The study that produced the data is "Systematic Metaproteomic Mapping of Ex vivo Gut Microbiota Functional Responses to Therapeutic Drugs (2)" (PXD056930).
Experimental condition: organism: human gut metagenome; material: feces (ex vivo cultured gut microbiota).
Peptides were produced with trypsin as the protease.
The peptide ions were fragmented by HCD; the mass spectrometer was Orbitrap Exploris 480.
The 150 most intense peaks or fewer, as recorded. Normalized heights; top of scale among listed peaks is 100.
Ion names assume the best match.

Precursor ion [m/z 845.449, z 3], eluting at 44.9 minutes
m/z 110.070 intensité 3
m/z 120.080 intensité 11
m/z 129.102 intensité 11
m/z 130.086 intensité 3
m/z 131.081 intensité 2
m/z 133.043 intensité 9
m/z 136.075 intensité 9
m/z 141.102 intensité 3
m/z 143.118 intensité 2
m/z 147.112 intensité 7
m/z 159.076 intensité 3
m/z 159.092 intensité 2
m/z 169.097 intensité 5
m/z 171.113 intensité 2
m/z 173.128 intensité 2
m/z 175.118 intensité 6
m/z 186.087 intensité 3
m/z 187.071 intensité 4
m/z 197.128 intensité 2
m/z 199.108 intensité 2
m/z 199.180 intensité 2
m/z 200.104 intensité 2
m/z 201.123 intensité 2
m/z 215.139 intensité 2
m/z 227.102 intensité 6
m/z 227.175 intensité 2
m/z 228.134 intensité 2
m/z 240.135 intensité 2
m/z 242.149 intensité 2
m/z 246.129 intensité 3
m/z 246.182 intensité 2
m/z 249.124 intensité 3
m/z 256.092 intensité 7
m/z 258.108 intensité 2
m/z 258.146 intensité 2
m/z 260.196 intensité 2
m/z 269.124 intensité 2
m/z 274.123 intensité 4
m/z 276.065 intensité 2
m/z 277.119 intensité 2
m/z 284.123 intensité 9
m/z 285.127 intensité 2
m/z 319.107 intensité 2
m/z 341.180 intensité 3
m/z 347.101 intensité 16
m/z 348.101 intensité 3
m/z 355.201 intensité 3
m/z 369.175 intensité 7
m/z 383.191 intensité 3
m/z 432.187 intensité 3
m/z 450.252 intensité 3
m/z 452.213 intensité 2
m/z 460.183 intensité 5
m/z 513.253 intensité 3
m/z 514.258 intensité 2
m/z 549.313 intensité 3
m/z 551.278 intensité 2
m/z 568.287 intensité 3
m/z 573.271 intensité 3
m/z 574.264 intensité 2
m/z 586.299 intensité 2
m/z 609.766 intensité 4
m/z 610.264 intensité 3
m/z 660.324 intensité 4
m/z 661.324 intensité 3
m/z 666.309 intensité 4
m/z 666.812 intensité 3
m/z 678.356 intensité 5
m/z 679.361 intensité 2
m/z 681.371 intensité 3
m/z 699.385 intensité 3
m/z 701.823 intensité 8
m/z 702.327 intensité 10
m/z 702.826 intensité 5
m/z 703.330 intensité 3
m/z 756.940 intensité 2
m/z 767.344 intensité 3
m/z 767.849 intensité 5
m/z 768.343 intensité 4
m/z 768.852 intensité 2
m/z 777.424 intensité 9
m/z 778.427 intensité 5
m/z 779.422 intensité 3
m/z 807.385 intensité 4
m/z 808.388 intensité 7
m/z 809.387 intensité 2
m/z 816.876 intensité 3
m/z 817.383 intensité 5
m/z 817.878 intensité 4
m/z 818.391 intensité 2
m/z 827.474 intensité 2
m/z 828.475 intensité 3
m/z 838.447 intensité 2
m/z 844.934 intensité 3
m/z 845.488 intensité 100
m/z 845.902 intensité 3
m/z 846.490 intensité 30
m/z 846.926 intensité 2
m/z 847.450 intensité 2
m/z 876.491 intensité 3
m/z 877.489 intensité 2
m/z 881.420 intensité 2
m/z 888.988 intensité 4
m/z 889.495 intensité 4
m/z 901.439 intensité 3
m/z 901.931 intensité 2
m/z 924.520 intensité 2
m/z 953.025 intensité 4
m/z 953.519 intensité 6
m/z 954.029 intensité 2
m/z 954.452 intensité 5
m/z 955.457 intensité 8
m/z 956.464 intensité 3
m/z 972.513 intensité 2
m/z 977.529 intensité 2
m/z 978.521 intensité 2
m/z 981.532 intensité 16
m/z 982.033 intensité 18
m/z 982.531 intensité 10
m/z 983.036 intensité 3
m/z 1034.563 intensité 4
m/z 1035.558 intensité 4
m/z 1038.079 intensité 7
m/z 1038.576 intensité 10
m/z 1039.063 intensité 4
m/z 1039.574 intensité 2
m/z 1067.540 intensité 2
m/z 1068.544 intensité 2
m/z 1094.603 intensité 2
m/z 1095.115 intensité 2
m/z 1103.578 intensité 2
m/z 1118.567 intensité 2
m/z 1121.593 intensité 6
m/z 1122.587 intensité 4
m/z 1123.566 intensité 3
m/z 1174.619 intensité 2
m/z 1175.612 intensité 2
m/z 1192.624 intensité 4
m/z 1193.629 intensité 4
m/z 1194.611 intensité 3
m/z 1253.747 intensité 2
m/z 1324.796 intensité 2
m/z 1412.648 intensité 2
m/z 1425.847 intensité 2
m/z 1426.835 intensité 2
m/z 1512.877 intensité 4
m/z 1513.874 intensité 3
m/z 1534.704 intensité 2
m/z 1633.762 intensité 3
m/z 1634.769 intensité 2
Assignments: 129.102 (y1-H2O); 130.086 (y1-NH3); 133.043 (imm. C(cam)); 136.075 (imm. Y); 147.112 (y1); 159.076 (a2); 186.087 (int GGA); 187.071 (b2); 228.134 (int LGG); 246.182 (y2); 319.107 (a3); 347.101 (b3); 348.101 (b3 iso1); 460.183 (b4); 573.271 (b5); 756.940 (y14²⁺); 888.988 (y16²⁺); 889.495 (y16²⁺ iso1); 924.520 (y17²⁺); 953.025 (y18²⁺); 953.519 (y18²⁺ iso1); 954.029 (y18²⁺ iso2); 972.513 (y19-H2O²⁺); 981.532 (y19²⁺); 982.033 (y19²⁺ iso1); 982.531 (y19²⁺ iso2); 983.036 (y19²⁺ iso3); 1038.079 (y20²⁺); 1038.576 (y20²⁺ iso1); 1094.603 (y21²⁺); 1174.619 (y22²⁺); 1194.611 (b23²⁺); 1253.747 (y11); 1324.796 (y12); 1425.847 (y13); 1512.877 (y14); 1513.874 (y14 iso1)
Peptide call: ADC[+57.0215]LLGGATYSTADTIRPALQLVK
Match confidence: confident, 99%
PTMs: carbamidomethylation on C3 | Monoisotopic mass: 2533.3210 Da | Bonds covered: 13 of 23 | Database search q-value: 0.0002 | Order not shown by the fragments: A1-D2, T9-Y10, D14-L22
Probable co-eluting peptide: GEAFDPHQHQAIAMVPAPEGVASGTVVEVFQR, charge 4, m/z 844.42; its peaks: 175.118 (y1); 258.108 (b3); 549.313 (y4); 678.356 (y5); 777.424 (y6); 876.491 (y7); 1034.563 (y9); 1121.593 (y10); 1192.624 (y11)